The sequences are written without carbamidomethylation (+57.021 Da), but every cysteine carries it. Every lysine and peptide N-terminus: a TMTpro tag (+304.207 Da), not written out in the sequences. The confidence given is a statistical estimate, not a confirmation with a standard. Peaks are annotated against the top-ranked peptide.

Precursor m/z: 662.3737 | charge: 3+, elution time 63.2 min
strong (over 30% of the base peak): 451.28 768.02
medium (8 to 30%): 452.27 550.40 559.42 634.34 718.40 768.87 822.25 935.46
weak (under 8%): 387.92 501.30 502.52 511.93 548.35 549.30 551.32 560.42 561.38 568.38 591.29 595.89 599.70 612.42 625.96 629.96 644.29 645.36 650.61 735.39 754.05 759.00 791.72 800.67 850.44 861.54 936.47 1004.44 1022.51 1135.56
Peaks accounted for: y1 at 451.28, y2 at 550.40, y4 at 735.39, y5 at 850.44, y11^2 at 754.05, b5 at 822.25, b6 at 935.46, b7 at 1022.51, b7^2 at 511.93, b8 at 1135.56, b8^2 at 568.38, b9^2 at 625.96, b12^2 at 768.02, b7-18 at 1004.44, b8-18^2 at 559.42, b10-18^2 at 645.36, b12-18^2 at 759.00, b11^2 or y4-17 at 718.40, y1 M+1 at 452.27, y2 M+1 at 551.32, b6 M+1 at 936.47
Peptide candidates:
#1 SSLDDLSIDGQVK (99%)
Formula: C73[13C]14H147N17[15N]4O30 | Error: +1.0 ppm | Bond coverage: 8 of 12 | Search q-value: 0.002 | Organism: Homo sapiens | Observed mass: 1984.099 Da | Stretches of unproven order: S1-S2, L3-D5, G10-Q11

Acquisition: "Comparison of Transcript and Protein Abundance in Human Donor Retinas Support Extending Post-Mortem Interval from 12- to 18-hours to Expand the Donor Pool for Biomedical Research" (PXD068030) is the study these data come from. The sample material stems from Homo sapiens. Sample details: material: retina (macular punch inferior to fovea); mixed in multiplex: post-mortem interval 12 h and 18 h, 7 donors; fraction: high pH fraction 22% acetonitrile. The protease here was trypsin. Which instrument and fragmentation? Orbitrap Eclipse and CID. Expect fragment mass errors of up to 0.5 m/z.